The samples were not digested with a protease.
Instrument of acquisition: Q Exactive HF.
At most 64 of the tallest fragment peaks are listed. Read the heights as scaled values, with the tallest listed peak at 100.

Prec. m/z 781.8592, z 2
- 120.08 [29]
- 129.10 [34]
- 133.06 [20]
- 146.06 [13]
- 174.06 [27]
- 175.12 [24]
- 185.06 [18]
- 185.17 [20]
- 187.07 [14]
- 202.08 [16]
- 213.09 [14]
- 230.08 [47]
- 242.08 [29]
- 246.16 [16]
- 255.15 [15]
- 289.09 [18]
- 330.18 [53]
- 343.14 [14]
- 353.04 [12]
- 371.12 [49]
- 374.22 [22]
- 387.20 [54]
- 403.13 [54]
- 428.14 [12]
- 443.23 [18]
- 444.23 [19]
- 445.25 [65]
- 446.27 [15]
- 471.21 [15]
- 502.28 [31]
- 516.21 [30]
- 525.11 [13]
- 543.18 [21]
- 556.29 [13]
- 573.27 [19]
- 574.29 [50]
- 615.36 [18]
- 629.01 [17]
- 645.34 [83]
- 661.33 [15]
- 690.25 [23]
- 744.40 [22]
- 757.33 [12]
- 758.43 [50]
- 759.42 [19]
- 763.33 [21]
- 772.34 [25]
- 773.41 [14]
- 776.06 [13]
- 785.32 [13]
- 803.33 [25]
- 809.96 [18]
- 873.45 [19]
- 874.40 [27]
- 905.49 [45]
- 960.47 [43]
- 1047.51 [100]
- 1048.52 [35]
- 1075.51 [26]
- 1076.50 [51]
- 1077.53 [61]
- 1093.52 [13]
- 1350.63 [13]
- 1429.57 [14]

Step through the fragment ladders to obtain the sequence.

The precursor ion (m/z 781.8592, charge 2+) has a neutral mass of 1561.704 Da.

y series | from C-terminus | start H2O + H+ (19.018):
y2 246.16: +227.14 = a gap that may be A + R, or L/I + N, or Q + V (this step gives no order)
y3 374.22: +128.06 = Q
y4 502.28: +128.06 = Q
y5 615.36: +113.08 = L/I
y6 744.40: +129.04 = E
y7 873.45: +129.05 = E
y8 960.47: +87.02 = S
y9 1047.51: +87.04 = S
Whole peptide (MH+) minus the last y ion: 515.20 = a stretch of undetermined residues

b series read N-terminus first; origin at a proton (1.007):
b1 174.06: +173.05 = M with the terminal +42.01
b2 289.09: +115.03 = D
b3 403.13: +114.04 = N
b4 516.21: +113.08 = L/I

Putting the steps together: [Acetyl]-MDNLSSEELQQ{227.14}. This is not a full sequence. L is written for L/I.

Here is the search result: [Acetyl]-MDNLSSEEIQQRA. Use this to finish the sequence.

227.14 Da is RA, whose residues add up to 227.138.
Its calculated mass is 1561.704 Da, and the precursor gives 1561.704.

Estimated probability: 0.99
Marked peaks:
  146.06 a1
  174.06 b1
  246.16 y2
  289.09 b2
  374.22 y3
  403.13 b3
  502.28 y4
  516.21 b4
  615.36 y5
  744.40 y6
  873.45 y7
  960.47 y8
  1047.51 y9